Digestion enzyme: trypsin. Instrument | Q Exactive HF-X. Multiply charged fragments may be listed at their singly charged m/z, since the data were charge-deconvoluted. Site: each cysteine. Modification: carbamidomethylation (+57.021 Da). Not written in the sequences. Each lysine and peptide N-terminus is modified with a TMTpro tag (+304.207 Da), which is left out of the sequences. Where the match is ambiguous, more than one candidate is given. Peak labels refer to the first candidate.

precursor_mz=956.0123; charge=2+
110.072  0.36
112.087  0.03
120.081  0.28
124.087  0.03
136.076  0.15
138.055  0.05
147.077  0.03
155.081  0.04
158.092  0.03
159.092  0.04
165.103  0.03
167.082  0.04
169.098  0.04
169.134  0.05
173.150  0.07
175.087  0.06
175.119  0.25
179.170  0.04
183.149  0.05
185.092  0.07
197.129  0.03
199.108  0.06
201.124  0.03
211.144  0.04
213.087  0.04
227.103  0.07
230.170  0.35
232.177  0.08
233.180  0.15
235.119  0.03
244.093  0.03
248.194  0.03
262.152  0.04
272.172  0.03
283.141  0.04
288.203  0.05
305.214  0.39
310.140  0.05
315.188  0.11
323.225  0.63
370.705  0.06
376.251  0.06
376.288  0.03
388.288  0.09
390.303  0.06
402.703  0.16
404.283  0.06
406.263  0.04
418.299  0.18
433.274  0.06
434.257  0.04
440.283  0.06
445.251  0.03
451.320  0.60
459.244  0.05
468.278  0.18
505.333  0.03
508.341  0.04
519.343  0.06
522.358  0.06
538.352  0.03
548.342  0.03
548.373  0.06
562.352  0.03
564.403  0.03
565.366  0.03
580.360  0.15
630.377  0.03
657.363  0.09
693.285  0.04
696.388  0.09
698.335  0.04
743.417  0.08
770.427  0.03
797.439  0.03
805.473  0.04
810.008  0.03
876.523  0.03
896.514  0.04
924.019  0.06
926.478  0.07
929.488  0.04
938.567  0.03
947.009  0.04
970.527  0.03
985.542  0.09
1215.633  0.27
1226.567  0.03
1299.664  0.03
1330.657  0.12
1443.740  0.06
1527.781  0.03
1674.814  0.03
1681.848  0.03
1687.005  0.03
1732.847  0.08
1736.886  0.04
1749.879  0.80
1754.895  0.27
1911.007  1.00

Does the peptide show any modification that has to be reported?
The answer is no.

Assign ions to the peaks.
y1 (175.119), y4 (445.251), y7 (743.417), y9 (985.542), y11 (1215.633), y12 (1330.657), y13 (1443.740), b1 (468.278), b3 (696.388), b4 (797.439), b5 (926.478), b13 (1736.886), y1-NH3 (158.092), a1 (440.283), parent-H2O²⁺ (947.009), parent (1911.007), imm R-NH3 (112.087), imm Y (136.076), cleaved tag (305.214)

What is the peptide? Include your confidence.
YIDTELENAINGVR (prob. 99%)

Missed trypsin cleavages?
None present.

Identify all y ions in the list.
y1, y4, y7, y9, y11, y12 and y13.